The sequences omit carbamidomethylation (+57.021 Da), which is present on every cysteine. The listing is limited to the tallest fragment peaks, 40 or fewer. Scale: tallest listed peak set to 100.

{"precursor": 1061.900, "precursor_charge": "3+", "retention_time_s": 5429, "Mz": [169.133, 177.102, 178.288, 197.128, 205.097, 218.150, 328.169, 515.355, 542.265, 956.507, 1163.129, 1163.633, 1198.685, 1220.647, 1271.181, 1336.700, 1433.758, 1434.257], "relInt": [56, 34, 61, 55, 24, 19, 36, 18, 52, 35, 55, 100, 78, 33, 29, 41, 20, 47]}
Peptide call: GFIPVMVDPACSLLDELKPLCVVDAILAK (90%)
Modified residues: only the fixed ones
Elemental formula: C144H239N33O41S3
Explained intensity: 65%
Backbone bonds with an ion: 7 of 28
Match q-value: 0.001
Observed mass: 3182.678 Da
Identified fragments:
177.10	a_2
205.10	b_2
218.15	y_2
328.17	internal PVM
515.36	y_5
542.27	internal PVMVD
1163.13	y_21(2+)
1163.63	y_21(2+)+i
1198.69	y_11
1220.65	y_22(2+)
1433.76	y_26(2+)
1434.26	y_26(2+)+i

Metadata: Taxon: Escherichia coli. The proteins underwent trypsin digestion. Spectra were acquired on Orbitrap Fusion Lumos.